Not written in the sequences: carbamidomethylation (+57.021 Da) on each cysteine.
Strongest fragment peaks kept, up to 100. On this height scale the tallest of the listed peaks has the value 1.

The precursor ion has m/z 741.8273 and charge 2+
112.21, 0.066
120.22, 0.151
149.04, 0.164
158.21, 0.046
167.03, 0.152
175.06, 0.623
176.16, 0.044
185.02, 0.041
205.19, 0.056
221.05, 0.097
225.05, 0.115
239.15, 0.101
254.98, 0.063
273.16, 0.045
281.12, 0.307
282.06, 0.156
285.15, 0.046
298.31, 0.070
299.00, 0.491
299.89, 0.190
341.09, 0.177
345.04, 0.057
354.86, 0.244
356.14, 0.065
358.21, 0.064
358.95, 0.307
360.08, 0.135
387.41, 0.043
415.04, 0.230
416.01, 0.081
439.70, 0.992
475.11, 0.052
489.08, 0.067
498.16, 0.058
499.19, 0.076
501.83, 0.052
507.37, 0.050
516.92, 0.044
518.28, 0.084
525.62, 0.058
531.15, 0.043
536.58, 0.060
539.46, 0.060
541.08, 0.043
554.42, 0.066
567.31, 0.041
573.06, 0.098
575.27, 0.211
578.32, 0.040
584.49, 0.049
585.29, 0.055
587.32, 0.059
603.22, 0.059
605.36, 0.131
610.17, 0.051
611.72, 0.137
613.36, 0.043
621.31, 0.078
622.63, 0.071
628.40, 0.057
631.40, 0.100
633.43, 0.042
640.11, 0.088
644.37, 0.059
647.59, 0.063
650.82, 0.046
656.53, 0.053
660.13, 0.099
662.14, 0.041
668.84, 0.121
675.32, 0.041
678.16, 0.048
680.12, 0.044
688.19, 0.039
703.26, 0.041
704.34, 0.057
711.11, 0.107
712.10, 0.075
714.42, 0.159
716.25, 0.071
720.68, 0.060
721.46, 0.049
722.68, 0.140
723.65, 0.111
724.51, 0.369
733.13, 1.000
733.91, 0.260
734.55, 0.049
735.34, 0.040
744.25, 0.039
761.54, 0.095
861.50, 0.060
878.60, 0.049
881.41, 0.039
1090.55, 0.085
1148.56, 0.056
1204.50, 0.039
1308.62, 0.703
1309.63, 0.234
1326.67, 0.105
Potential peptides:
1. FGGGGGGDRFGGGGGDR | 0.99
Elemental formula: C60H87N23O22; Theoretical neutral mass: 1481.6396 Da; Intensity explained: 39%; Backbone bonds with an ion: 7 of 16; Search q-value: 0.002; Source protein: Putative transcriptional regulator, cold shock protein (TK0001_2794, A0A1P8QSU0); Position in protein: 167-183; Organism: Methylorubrum extorquens
Annotation: y1-NH3 at 158.21 | y1 at 175.06 | b2 at 205.19 | y2-NH3 at 273.16 | b5-H2O at 358.21 | y9^2 at 439.70 | y6 at 518.28 | y7 at 575.27 | b8-H2O at 587.32 | b8 at 605.36 | y14^2 at 611.72 | y15^2 at 640.11 | y8-H2O at 704.34 | p-H2O^2 at 733.13 | b9 at 761.54 | y9-NH3 at 861.50 | y9 at 878.60 | y12-NH3 at 1090.55 | y14-NH3 at 1204.50 | b16 at 1308.62 | b16+i at 1309.63

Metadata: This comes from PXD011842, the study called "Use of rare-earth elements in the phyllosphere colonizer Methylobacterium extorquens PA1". The sample is from Methylorubrum extorquens PA1. Recorded for this sample: strain: PA1; material: bacterial cells; setting: in planta (Arabidopsis thaliana phyllosphere). The protease here was trypsin. Spectra from Orbitrap Fusion, fragmentation method HCD. Expect fragment mass errors of up to 0.5 m/z.